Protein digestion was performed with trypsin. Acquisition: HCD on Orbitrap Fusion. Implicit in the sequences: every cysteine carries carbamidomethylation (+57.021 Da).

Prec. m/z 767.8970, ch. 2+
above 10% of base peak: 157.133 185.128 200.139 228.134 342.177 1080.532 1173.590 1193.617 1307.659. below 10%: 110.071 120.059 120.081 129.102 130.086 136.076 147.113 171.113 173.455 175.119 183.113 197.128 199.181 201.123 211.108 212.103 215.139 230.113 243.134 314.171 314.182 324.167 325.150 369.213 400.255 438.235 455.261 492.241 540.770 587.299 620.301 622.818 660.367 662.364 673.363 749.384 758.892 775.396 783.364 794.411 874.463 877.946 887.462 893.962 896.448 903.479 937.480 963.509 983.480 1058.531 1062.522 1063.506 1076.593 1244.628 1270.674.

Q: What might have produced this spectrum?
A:
- NLNLPSLYQSTER	99%

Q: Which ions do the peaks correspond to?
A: Imm-Y = 136.076 | y1+ = 175.119 | internal SL-H2O = 183.113 | a2+ = 200.139 | internal SL = 201.123 | b2-NH3+ = 211.108 | b2+ = 228.134 | a3+ = 314.182 | b3-H2O+ = 324.167 | b3-NH3+ = 325.150 | b3+ = 342.177 | b4-NH3+ = 438.235 | b4+ = 455.261 | y4+ = 492.241 | y9++ = 540.770 | y5+ = 620.301 | precursor-H2O++ = 758.892 | y6+ = 783.364 | y7+ = 896.448 | y8+ = 983.480 | y9-H2O+ = 1062.522 | y9-NH3+ = 1063.506 | y9+ = 1080.532 | y10+ = 1193.617 | y11+ = 1307.659

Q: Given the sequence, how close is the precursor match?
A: Error in ppm: +0.5 (calculated m/z 767.8966).

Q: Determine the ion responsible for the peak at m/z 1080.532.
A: The peak at m/z 1080.532 is assigned to y9+, which represents the last 9 residues (PSLYQSTER), charge 1+.

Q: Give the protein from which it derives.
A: Hydrolase (SMUL_2015, A0AA86DZW5, Sulfurospirillum multivorans), residues 38 to 50.

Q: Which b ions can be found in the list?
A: b2, b3 and b4.